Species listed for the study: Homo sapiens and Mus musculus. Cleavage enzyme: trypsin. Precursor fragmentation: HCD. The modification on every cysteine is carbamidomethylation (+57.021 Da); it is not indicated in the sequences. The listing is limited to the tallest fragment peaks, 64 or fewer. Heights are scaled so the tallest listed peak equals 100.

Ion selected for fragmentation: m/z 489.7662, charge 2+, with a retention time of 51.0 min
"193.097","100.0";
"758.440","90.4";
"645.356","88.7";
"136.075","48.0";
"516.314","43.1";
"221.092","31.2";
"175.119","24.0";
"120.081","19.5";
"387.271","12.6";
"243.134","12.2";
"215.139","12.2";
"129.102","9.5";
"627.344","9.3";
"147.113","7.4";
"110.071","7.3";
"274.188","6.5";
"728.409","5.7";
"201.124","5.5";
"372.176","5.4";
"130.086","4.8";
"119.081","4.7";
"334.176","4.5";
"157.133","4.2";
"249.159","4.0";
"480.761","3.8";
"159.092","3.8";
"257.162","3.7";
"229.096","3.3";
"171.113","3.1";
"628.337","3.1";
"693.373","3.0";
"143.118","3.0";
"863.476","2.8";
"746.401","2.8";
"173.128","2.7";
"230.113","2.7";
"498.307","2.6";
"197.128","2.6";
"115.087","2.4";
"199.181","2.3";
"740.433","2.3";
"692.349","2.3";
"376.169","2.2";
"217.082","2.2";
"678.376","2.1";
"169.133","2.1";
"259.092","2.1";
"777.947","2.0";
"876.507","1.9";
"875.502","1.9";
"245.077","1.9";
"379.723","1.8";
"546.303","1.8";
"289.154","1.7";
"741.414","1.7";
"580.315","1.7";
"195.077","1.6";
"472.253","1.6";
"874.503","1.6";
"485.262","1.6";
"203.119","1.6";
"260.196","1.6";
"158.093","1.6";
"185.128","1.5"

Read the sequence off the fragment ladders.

Precursor m/z 489.7662 at 2+ works out to 977.518 Da neutral mass.

For the y series, read from the C-terminus and start from water plus a proton (19.018):
y1 175.119: +156.101 = R
y2 274.188: +99.069 = V
y3 387.271: +113.083 = L/I
y4 516.314: +129.043 = E
y5 645.356: +129.042 = E
y6 758.440: +113.084 = L/I
MH+ - last y ion: 220.09 = a mass that would fit G + Y

b ladder (N-terminus first), start = proton (1.007):
b2 221.092: +220.085 = a mass that would fit G + Y
b3 334.176: +113.084 = L/I

These singly charged ions give only part of the sequence: <220.085>LEELVR. L is written for L/I.

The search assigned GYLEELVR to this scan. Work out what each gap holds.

GY accounts for the 220.085 gap (calc. 220.085).
Calculated mass 977.518 Da; observed 977.518 Da.

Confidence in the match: 99%
Ion assignments:
mz,ion
175.12,y1
274.19,y2
387.27,y3
516.31,y4
645.36,y5
758.44,y6
379.72,y6²⁺
221.09,b2
334.18,b3
158.09,y1-NH3
257.16,y2-NH3
498.31,y4-H2O
627.34,y5-H2O
740.43,y6-H2O
741.41,y6-NH3
193.10,a2
480.76,parent-H2O²⁺
215.14,int. LE-CO
243.13,int. LE
259.09,int. EE
372.18,int. LEE
485.26,int. LEEL
136.08,imm Y